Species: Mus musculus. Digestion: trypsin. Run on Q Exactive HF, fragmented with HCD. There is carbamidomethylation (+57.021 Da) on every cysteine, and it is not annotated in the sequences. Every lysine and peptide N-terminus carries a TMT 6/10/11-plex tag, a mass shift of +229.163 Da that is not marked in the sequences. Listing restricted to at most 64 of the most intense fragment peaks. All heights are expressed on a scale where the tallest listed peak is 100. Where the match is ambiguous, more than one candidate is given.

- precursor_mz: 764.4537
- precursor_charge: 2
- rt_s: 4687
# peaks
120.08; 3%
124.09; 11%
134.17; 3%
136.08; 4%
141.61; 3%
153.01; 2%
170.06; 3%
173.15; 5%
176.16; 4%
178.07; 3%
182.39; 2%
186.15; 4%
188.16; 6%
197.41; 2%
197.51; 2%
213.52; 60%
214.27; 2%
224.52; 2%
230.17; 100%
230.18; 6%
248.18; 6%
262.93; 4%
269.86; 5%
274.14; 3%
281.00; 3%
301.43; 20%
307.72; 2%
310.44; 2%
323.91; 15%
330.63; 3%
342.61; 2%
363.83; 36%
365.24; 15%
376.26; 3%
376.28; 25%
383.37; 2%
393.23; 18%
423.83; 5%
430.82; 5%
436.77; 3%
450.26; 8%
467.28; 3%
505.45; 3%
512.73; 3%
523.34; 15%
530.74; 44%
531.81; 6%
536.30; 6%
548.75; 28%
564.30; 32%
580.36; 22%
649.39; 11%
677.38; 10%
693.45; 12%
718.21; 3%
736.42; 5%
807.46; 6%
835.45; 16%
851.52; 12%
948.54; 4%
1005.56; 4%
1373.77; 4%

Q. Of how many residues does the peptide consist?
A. The peptide is 10 residues long.

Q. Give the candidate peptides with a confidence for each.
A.
1) YGNLSALGFK	99%

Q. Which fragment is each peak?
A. 230.17 [cleaved tag]; 564.30 [b3]; 376.28 [y1]; 580.36 [y3]; 393.23 [b1]; 835.45 [b6]; 523.34 [y2]; 365.24 [a1]; 851.52 [y6]; 693.45 [y4]; 649.39 [a4]; 677.38 [b4]; 450.26 [b2]; 536.30 [a3]; 807.46 [a6]; 1005.56 [b8]; 136.08 [immonium Y]; 948.54 [b7]; 120.08 [immonium F]

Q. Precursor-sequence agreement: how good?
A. We calculate m/z 764.4504, so the error is +4.3 ppm.

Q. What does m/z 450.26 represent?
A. The peak at m/z 450.26 is assigned to b2, which represents the first 2 residues (YG), charge 1+.